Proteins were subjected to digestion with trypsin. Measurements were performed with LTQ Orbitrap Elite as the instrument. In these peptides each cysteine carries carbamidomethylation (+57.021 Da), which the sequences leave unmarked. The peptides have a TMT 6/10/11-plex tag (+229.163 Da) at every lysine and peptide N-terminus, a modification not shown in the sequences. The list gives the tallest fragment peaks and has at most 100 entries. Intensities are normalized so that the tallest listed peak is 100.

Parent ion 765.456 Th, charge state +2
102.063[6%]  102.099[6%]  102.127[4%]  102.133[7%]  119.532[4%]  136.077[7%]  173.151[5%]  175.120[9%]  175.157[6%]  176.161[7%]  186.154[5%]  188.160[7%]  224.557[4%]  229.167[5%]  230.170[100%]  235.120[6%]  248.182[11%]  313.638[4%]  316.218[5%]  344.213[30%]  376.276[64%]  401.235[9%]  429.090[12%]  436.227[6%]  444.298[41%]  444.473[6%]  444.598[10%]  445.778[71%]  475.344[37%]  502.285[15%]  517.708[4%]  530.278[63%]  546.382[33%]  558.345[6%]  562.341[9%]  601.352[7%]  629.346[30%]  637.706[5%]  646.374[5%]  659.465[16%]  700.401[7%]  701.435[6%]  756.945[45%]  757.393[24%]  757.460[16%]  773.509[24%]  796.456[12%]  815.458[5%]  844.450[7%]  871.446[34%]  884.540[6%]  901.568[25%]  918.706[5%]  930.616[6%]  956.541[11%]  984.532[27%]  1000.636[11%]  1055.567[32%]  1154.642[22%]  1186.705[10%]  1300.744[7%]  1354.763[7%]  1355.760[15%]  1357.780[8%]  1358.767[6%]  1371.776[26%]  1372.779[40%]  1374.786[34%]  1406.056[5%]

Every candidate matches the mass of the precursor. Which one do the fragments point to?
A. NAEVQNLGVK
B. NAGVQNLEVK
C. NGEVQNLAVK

NGEVQNLAVK, option C.

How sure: 99%
Ion assignments:
m/z 230.170: intact tag
m/z 316.218: a1
m/z 344.213: b1
m/z 376.276: y1
m/z 401.235: b2
m/z 475.344: y2
m/z 502.285: a3
m/z 530.278: b3
m/z 546.382: y3
m/z 601.352: a4
m/z 629.346: b4
m/z 659.465: y4
m/z 756.945: p-NH3++
m/z 773.509: y5
m/z 871.446: b6
m/z 884.540: y6-NH3
m/z 901.568: y6
m/z 956.541: a7
m/z 984.532: b7
m/z 1000.636: y7
m/z 1055.567: b8
m/z 1154.642: b9
m/z 1186.705: y9